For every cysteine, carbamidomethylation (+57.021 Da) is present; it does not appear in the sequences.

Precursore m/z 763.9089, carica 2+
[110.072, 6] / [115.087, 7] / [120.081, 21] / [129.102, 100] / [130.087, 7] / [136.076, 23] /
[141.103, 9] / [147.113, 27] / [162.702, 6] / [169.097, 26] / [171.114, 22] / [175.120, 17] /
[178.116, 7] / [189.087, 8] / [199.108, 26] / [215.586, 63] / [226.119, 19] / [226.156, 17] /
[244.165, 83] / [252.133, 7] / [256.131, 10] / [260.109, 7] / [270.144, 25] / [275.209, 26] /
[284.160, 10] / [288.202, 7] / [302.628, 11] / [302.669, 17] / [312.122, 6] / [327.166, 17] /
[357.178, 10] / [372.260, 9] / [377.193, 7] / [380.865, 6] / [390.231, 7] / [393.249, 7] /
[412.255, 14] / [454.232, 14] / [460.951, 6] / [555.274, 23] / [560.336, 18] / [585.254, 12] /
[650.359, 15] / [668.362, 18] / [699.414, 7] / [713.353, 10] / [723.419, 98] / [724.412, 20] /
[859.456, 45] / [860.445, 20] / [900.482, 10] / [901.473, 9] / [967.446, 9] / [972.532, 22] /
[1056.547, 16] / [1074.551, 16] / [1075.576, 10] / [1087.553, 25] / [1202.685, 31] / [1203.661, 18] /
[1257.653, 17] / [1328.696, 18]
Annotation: 147.113 -> y(1) +K, 275.209 -> y(2) +K, 390.231 -> y(3) +D, 560.336 -> y(5) +VA, 859.456 -> y(8) +PSD, 972.532 -> y(9) +L, 1087.553 -> y(10) +D, 1257.653 -> y(12) +GL, 1328.696 -> y(13) +A, 199.108 -> b(2) +TP, 270.144 -> b(3) +A, 327.166 -> b(4) +G, 555.274 -> b(6) +LD, 668.362 -> b(7) +L, 129.102 -> y(1)-H2O, 130.087 -> y(1)-NH3, 252.133 -> b(3)-H2O, 650.359 -> b(7)-H2O, 171.114 -> a(2), 226.119 -> int. PAG, 357.178 -> int. AGLD, 585.254 -> int. PSDVAD
Match: TPAGLDLPSDVADKK
Confidence in the match: 0.99
Calculated monoisotopic mass: 1525.7988 Da; Share of listed intensity explained: 42%; Cleavages seen: 10 of 14; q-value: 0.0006; From protein: Phosphoglycerate mutase-like protein (LOC100824766, I1IVZ3); Protein's organism: Brachypodium distachyon; Residues whose order the peaks leave open: T1-P2, P8-D10, V11-A12

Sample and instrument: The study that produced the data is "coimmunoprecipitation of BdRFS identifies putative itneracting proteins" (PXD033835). The material is from Brachypodium distachyon. Proteolysis was carried out with trypsin. Peptides were fragmented with HCD and the spectra were recorded on Q Exactive HF.